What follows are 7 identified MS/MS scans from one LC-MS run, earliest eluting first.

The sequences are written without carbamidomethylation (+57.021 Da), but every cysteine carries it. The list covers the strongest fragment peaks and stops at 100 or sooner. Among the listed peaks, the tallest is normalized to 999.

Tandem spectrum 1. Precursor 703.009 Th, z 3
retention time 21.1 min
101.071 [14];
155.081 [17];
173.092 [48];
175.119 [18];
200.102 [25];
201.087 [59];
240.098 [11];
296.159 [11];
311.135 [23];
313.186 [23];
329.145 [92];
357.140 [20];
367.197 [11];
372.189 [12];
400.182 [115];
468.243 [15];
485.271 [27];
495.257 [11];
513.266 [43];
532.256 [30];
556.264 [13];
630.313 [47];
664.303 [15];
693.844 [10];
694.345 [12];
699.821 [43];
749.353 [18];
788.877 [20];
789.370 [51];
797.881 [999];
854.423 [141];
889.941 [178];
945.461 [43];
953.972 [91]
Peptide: AEQALPVASEEEQQRHER (0.99)
Formula: C86H139N29O33 | Explained intensity: 92%
Fragment ions: 101.071 immonium Q | 173.092 a2 | 175.119 y1 | 200.102 internal-QA | 201.087 b2 | 311.135 b3-H2O | 313.186 internal-QAL | 329.145 b3 | 372.189 a4 | 400.182 b4 | 485.271 a5 | 495.257 b5-H2O | 513.266 b5 | 556.264 y8^2+ | 664.303 y10^2+ | 699.821 y11^2+ | 749.353 y12^2+ | 788.877 y13-H2O^2+ | 789.370 y13-NH3^2+ | 797.881 y13^2+ | 854.423 y14^2+ | 889.941 y15^2+ | 945.461 y16-NH3^2+ | 953.972 y16^2+

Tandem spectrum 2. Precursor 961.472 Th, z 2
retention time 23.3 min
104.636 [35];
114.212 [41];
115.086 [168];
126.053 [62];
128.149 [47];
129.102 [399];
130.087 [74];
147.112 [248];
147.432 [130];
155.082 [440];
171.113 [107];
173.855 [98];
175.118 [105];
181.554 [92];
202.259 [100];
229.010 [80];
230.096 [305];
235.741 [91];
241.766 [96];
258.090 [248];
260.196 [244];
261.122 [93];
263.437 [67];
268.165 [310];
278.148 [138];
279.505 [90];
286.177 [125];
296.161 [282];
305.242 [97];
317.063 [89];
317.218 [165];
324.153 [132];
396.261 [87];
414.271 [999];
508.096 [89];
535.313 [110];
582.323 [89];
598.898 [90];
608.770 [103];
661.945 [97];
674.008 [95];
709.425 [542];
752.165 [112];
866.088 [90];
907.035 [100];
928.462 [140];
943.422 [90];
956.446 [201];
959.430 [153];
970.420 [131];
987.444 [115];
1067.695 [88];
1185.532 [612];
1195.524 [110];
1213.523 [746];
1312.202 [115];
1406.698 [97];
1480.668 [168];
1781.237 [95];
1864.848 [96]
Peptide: PCPSRNTSSPEPPTPGLK (0.90)
Formula: C81H132N24O28S | Explained intensity: 54%
Fragment ions: 129.102 y1-H2O | 130.087 y1-NH3 | 147.112 y1 | 230.096 a2 | 258.090 b2 | 260.196 y2 | 268.165 internal-PGL | 278.148 internal-PPT-H2O | 296.161 internal-PPT | 317.218 y3 | 324.153 internal-PEP | 396.261 y4-H2O | 414.271 y4 | 709.425 y7 | 1185.532 a11 | 1195.524 b11-H2O | 1213.523 b11

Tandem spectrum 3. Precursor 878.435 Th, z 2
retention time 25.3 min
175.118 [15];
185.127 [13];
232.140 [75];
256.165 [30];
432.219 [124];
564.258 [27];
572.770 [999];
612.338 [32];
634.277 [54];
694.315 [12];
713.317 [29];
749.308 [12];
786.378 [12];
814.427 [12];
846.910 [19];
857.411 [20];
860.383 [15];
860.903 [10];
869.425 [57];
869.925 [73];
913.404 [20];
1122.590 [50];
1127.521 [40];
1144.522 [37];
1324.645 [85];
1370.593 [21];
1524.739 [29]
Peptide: LAALGADPAARDSDAEGR (0.99)
Formula: C71H118N24O28 | Explained intensity: 93%
Fragment ions: 175.118 y1 | 185.127 b2 | 232.140 y2 | 256.165 b3 | 432.219 y4 | 564.258 y11-NH3^2+ | 572.770 y11^2+ | 612.338 b7 | 634.277 y6 | 694.315 y14^2+ | 749.308 y7 | 786.378 y16^2+ | 869.425 prec-H2O^2+ | 869.925 prec-NH3^2+ | 1122.590 b12 | 1127.521 y11-NH3 | 1144.522 y11 | 1324.645 b14 | 1370.593 y14-NH3 | 1524.739 b16

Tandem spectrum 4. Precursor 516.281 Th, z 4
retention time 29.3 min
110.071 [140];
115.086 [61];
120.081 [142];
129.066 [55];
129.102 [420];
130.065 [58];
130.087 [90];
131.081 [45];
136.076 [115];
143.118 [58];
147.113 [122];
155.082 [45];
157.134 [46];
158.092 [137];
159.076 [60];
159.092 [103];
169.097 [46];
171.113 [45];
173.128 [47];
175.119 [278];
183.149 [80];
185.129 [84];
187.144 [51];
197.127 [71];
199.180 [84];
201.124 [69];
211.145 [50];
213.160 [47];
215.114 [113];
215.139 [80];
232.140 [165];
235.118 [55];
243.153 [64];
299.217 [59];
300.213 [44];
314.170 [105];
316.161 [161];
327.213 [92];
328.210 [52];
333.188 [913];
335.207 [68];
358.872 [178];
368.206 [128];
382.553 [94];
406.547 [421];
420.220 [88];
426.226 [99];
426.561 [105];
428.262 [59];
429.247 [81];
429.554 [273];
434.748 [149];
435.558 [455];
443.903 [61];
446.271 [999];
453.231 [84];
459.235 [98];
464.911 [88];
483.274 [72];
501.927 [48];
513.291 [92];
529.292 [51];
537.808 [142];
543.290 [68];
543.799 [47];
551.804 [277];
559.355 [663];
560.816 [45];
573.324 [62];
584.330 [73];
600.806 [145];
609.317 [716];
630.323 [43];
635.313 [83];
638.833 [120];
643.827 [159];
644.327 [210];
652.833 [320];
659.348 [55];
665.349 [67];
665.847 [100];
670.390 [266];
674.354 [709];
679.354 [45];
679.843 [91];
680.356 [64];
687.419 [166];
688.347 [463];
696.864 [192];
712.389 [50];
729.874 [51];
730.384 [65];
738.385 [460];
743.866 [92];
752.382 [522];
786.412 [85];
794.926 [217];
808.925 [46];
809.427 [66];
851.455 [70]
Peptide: RGLWAQRPHDSAQLLTGR (0.99)
Formula: C89H144N32O25 | Explained intensity: 63%
Fragment ions: 110.071 immonium H | 131.081 internal-SA-CO | 143.118 internal-GL-CO | 158.092 y1-NH3 | 159.076 internal-SA | 159.092 immonium W | 171.113 internal-GL | 175.119 y1 | 187.144 internal-LT-CO | 197.127 internal-LT-H2O | 215.114 y2-NH3 | 215.139 internal-LT | 232.140 y2 | 235.118 internal-PH | 299.217 a3 | 316.161 y3-NH3 | 327.213 b3 | 333.188 y3 | 335.207 y6-H2O^2+ | 368.206 b9^3+ | 406.547 b10^3+ | 428.262 y4-H2O | 429.247 y4-NH3 | 434.748 b7^2+ | 435.558 b11^3+ | 446.271 y4 | 459.235 b12^3+ | 483.274 b8^2+ | 501.927 b13^3+ | 513.291 b4 | 543.290 b9-NH3^2+ | 551.804 b9^2+ | 559.355 y5 | 584.330 b5 | 600.806 b10-NH3^2+ | 609.317 b10^2+ | 643.827 b11-H2O^2+ | 644.327 b11-H2O^2+ isotope | 652.833 b11^2+ | 670.390 y6-NH3 | 679.843 b12-NH3^2+ | 687.419 y6 | 688.347 b12^2+ | 712.389 b6 | 743.866 b13-NH3^2+ | 752.382 b13^2+ | 808.925 b14^2+ | 809.427 b14^2+ isotope | 851.455 b7-NH3

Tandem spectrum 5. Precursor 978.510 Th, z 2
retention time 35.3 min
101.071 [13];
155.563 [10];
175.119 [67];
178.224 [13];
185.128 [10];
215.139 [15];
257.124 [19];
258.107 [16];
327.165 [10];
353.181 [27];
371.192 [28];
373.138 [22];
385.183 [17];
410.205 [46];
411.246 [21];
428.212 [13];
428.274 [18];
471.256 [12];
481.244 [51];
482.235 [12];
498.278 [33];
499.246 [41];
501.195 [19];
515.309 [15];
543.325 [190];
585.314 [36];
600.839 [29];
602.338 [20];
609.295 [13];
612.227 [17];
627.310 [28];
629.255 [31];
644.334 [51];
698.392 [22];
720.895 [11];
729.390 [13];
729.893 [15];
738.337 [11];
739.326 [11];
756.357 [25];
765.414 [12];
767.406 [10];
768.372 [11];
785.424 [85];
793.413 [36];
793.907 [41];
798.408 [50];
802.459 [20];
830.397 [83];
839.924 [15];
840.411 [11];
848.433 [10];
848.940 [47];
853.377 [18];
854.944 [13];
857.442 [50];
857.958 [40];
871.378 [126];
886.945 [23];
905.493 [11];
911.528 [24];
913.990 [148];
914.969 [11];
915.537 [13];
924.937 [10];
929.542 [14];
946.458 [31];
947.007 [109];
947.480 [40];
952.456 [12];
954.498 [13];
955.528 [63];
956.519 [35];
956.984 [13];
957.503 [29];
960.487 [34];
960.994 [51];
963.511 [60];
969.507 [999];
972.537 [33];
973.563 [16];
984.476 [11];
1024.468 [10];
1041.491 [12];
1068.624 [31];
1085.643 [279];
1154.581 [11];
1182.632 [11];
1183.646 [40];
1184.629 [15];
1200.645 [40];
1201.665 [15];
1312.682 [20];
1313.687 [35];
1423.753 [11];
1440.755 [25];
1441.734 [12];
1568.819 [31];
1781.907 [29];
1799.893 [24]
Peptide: ELQGAQEDLGISLSSPRR (0.99)
Formula: C81H138N26O30 | Explained intensity: 72%
Fragment ions: 101.071 immonium Q | 175.119 y1 | 215.139 a2 | 257.124 internal-QGA | 258.107 internal-QE | 353.181 b3-H2O | 371.192 b3 | 373.138 internal-QED | 385.183 internal-QGAQ | 410.205 b4-H2O | 411.246 y3-NH3 | 428.212 b4 | 428.274 y3 | 471.256 a5 | 481.244 b5-H2O | 498.278 y4-NH3 | 499.246 b5 | 515.309 y4 | 543.325 y10^2+ | 585.314 y5-NH3 | 600.839 y11^2+ | 602.338 y5 | 609.295 b6-H2O | 627.310 b6 | 698.392 y6-NH3 | 729.390 y13^2+ | 729.893 y13^2+ isotope | 738.337 b7-H2O | 739.326 b7-NH3 | 756.357 b7 | 785.424 y7-NH3 | 793.413 y15^2+ | 802.459 y7 | 848.433 y16-H2O^2+ | 848.940 y16-NH3^2+ | 853.377 b8-H2O | 857.442 y16^2+ | 871.378 b8 | 913.990 y17^2+ | 915.537 y8 | 955.528 y9-NH3 | 969.507 prec-H2O^2+ | 984.476 b9 | 1024.468 b10-NH3 | 1041.491 b10 | 1068.624 y10-NH3 | 1085.643 y10 | 1154.581 b11 | 1183.646 y11-NH3 | 1312.682 y12-NH3 | 1440.755 y13-NH3 | 1441.734 b14 | 1568.819 y15-NH3 | 1781.907 b17

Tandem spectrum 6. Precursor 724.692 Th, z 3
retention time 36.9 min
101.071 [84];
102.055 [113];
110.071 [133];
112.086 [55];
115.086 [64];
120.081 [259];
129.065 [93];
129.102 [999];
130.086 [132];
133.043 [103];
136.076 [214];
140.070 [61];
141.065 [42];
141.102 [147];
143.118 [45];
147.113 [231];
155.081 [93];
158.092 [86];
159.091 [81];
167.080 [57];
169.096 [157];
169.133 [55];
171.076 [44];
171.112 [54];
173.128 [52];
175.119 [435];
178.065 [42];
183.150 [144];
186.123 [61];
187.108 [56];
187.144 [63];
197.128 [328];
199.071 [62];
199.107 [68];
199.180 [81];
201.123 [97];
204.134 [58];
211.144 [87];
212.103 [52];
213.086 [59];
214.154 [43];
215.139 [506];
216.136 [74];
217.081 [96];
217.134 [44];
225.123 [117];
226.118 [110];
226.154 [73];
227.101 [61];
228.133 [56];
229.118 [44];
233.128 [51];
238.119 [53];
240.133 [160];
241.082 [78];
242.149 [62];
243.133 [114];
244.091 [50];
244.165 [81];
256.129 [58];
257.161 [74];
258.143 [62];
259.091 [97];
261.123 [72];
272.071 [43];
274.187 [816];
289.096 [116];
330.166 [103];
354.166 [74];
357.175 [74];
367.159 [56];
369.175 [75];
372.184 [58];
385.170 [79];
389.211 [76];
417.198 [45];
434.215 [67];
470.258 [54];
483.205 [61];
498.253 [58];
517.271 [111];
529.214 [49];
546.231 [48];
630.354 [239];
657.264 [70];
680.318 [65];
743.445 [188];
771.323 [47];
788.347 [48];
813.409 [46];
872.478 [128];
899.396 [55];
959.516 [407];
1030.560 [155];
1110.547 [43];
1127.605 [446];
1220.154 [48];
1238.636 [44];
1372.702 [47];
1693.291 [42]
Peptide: ELEEKCQQPASELLQDVR (0.99)
Formula: C90H150N26O34S | Explained intensity: 44%
Fragment ions: 101.071 immonium Q | 102.055 a1 | 112.086 immonium R-NH3 | 133.043 immonium C(cam) | 158.092 y1-NH3 | 175.119 y1 | 215.139 a2 | 225.123 b2-H2O | 238.119 internal-PAS-H2O | 243.133 b2 | 256.129 internal-PAS | 257.161 y2-NH3 | 274.187 y2 | 330.166 internal-SEL | 354.166 b3-H2O | 357.175 internal-LQD | 372.184 y3-NH3 | 385.170 internal-PASE | 389.211 y3 | 470.258 internal-LLQD | 483.205 b4-H2O | 498.253 internal-PASEL | 517.271 y4 | 546.231 internal-EKCQ | 630.354 y5 | 743.445 y6 | 771.323 b6-H2O | 872.478 y7 | 899.396 b7-H2O | 959.516 y8 | 1030.560 y9 | 1127.605 y10 | 1238.636 y11-NH3

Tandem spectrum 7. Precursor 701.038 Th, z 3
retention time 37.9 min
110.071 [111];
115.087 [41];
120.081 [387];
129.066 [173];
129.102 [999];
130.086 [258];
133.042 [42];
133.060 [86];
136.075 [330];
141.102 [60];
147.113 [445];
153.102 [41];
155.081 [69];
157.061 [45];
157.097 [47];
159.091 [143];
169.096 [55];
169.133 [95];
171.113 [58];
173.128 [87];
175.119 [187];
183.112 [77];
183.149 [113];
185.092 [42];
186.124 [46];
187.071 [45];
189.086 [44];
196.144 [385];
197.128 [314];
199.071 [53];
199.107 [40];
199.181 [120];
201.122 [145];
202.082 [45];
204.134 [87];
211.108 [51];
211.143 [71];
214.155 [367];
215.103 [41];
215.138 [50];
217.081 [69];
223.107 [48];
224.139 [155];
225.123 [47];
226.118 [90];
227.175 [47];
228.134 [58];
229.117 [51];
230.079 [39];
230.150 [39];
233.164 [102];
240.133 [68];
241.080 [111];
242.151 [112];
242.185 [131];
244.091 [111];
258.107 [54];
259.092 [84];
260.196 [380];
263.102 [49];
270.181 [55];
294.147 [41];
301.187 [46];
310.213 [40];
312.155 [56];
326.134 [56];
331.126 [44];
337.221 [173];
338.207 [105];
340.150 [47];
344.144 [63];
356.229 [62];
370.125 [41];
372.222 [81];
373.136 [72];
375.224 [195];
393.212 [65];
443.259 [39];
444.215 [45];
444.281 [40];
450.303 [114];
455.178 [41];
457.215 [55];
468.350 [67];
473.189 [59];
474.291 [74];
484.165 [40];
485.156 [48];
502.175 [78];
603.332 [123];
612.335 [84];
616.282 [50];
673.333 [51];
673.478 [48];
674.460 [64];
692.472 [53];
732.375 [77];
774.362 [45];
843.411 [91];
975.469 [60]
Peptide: QILLKLNSSEDQEEVDIK (0.90)
Formula: C90H153N23O34 | Explained intensity: 44%
Fragment ions: 129.102 y1-H2O | 130.086 y1-NH3 | 147.113 y1 | 214.155 a2 | 224.139 b2-H2O | 225.123 b2-NH3 | 242.151 b2 | 242.185 y2-H2O | 260.196 y2 | 326.134 internal-EVD-H2O | 337.221 b3-H2O | 338.207 b3-NH3 | 344.144 internal-EVD | 356.229 internal-KLN | 373.136 internal-EDQ | 375.224 y3 | 443.259 internal-KLNS | 450.303 b4-H2O | 468.350 internal-ILLK | 473.189 internal-EEVD | 474.291 y4 | 502.175 internal-EDQE | 603.332 y5 | 612.335 b11-H2O^2+ | 692.472 b6-NH3 | 732.375 y6 | 843.411 y7-NH3 | 975.469 y8

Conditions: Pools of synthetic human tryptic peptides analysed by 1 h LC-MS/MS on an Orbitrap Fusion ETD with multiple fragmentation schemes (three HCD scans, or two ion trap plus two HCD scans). Experimental condition: run type: standard. Tandem mass spectra were obtained by HCD. These are synthetic peptides, not a digest.